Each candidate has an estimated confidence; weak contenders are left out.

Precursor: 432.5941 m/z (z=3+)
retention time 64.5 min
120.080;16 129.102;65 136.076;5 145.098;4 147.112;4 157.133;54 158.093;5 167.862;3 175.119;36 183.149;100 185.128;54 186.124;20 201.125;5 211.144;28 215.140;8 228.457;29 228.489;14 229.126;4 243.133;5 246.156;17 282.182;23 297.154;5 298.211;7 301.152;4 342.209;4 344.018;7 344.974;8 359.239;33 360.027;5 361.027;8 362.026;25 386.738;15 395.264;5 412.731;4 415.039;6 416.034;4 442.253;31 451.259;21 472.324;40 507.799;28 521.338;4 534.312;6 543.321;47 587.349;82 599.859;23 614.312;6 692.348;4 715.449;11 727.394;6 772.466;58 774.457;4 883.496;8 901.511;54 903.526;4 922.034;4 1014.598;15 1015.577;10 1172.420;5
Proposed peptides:
1. PLALEGKDLLAR (confidence 0.99)
Chemical formula: C58H102N16O17
Monoisotopic mass: 1294.7609 Da
Precursor error: -0.3 ppm
Share of listed intensity explained: 77%
Bond coverage: 11 of 11
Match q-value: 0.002
Organism: Homo sapiens
Cleavage: one end was not made by the enzyme
Order taken from the database: none
Annotated peaks: 175.12 y1 | 246.16 y2 | 359.24 y3 | 472.32 y4 | 587.35 y5 | 715.45 y6 | 772.47 y7 | 386.74 y7++ | 901.51 y8 | 451.26 y8++ | 1014.60 y9 | 507.80 y9++ | 543.32 y10++ | 599.86 y11++ | 211.14 b2 | 282.18 b3 | 395.26 b4 | 412.73 b8++ | 158.09 y1-NH3 | 229.13 y2-NH3 | 342.21 y3-NH3 | 883.50 y8-H2O | 442.25 y8-H2O++ | 534.31 y10-H2O++ | 183.15 a2 | 157.13 int LA-CO | 185.13 int LA | 186.12 int GK | 215.14 int LE-CO | 243.13 int LE | 298.21 int LAL | 301.15 int GKD

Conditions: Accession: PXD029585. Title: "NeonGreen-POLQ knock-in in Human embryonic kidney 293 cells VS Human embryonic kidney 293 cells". Origin (species): Homo sapiens. Sample details: strain: HEK-293T; material: nuclear extract; extract: mNeonGreen-Trap immunoprecipitation. For digestion, trypsin was used. Acquisition details: instrument Orbitrap Exploris 480, fragmentation HCD.